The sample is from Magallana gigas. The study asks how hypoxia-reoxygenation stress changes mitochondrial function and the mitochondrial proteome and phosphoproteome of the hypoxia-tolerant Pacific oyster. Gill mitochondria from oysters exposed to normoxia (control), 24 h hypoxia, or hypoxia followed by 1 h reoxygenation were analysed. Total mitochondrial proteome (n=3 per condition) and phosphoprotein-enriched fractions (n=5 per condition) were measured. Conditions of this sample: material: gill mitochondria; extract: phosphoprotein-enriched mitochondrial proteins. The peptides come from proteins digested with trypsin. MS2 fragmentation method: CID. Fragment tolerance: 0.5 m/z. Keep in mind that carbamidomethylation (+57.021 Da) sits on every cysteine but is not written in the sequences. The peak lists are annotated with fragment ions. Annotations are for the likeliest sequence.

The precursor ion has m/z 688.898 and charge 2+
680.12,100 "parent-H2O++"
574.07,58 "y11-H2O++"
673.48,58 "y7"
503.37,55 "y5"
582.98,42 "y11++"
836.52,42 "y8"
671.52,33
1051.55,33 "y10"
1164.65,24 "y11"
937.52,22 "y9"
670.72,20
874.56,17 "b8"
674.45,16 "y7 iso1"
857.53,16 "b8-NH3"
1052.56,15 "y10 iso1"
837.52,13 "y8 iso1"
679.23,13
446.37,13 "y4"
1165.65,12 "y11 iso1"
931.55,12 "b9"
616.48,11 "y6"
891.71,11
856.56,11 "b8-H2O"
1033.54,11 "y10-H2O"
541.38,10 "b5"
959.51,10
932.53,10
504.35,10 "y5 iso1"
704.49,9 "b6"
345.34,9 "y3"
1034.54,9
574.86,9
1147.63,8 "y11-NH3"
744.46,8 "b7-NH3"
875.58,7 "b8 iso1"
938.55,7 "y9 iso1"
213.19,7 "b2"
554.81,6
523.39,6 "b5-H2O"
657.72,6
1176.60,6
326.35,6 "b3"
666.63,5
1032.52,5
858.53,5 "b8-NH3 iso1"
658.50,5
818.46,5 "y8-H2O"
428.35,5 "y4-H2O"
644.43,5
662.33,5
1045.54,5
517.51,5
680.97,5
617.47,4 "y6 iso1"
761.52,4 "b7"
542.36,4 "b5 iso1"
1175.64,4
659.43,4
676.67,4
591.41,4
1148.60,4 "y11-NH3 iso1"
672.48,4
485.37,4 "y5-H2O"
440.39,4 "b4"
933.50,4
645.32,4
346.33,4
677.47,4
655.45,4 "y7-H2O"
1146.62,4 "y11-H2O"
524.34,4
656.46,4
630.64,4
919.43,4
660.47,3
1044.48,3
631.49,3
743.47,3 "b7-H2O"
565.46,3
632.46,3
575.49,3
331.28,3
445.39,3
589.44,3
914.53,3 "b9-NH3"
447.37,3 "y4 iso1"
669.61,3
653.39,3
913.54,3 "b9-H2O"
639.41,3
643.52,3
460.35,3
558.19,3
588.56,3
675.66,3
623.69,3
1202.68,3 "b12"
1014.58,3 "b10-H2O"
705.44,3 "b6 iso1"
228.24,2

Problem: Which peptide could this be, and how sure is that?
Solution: VIINTYGIGTGLR
How sure: 99%

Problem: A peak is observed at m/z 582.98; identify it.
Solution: m/z 582.98 is y11++: the last 11 residues (INTYGIGTGLR), charge 2+.